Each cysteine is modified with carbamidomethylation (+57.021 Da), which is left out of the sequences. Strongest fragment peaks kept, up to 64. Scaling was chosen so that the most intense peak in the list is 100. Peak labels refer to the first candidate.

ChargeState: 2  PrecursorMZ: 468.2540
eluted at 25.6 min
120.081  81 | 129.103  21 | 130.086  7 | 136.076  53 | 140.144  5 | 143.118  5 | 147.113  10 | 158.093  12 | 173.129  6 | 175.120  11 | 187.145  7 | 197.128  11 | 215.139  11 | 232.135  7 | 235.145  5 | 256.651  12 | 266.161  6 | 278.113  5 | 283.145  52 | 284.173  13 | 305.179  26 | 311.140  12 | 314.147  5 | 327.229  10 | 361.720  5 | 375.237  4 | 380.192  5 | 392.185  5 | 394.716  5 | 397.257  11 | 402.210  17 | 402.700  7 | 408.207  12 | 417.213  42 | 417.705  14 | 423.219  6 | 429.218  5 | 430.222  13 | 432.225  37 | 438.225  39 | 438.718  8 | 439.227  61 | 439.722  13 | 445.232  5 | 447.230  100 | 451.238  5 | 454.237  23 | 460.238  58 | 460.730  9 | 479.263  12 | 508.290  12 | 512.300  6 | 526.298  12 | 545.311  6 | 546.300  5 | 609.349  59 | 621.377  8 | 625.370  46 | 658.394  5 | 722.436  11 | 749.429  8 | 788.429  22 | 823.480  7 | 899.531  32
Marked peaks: 120.081: immonium F, 129.103: y1-H2O, 130.086: y1-NH3, 136.076: immonium Y, 147.113: y1, 266.161: y2-H2O, 283.145: a2, 284.173: y2, 311.140: b2, 380.192: int ELH, 392.185: int YVE, 394.716: y6 2+, 397.257: y3, 479.263: int VELH, 508.290: y4-H2O, 526.298: y4, 625.370: y5, 788.429: y6
Peptide matches:
1. FYVELHK (99%)
Mods: none
Formula: C46H66N10O11
Order not fixed by the main ion series: none

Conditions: Peptides were produced with trypsin as the protease. The spectra come from LTQ Orbitrap Elite, and fragmentation was by HCD.